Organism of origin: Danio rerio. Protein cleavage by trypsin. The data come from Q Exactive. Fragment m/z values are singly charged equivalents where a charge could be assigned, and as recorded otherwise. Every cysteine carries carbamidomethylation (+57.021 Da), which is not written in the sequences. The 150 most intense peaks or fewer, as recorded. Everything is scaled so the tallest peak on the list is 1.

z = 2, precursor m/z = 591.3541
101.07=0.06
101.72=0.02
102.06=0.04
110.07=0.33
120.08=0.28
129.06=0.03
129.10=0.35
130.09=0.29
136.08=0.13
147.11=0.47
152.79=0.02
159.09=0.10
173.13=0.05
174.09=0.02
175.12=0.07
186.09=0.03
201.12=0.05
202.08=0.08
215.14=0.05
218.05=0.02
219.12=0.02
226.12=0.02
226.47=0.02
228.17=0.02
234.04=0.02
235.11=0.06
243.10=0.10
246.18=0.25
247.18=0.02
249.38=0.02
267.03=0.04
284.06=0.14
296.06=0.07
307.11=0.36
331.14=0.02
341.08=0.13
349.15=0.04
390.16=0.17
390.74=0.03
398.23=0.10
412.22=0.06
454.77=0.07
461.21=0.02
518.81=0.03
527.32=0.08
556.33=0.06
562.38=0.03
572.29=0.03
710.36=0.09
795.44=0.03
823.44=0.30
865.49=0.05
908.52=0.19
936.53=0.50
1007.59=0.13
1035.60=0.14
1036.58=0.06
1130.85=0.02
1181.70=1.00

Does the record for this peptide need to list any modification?
No reportable modification.

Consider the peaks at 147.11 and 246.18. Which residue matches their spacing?
A difference of 99.07 is observed; it matches valine (V), residue mass 99.07.

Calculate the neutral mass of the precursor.
1180.694 Da, found by subtracting 1.00728 from the m/z and multiplying the difference by 2.

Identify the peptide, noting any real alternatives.
AGPNVRDLIVK
Conf.: 99%

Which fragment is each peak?
1181.70: precursor+, 936.53: b(9)+, 147.11: y(1)+, 129.10: y(1)-H2O+, 823.44: b(8)+, 130.09: y(1)-NH3+, 246.18: y(2)+, 1035.60: b(10)+, 710.36: b(7)+, 527.32: y(9)++, 412.22: b(8)++, 101.07: a(2)+, 518.81: y(9)-NH3++, 129.06: b(2)+, 795.44: a(8)+, 226.12: b(3)+, 228.17: y(2)-H2O+, 247.18: y(2)+ M+1

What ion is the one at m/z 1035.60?
The signal at m/z 1035.60 corresponds to b(10)+, namely the first 10 residues (AGPNVRDLIV), charge 1+.

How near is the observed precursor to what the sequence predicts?
The error is +0.7 ppm relative to the theoretical m/z of 591.3537.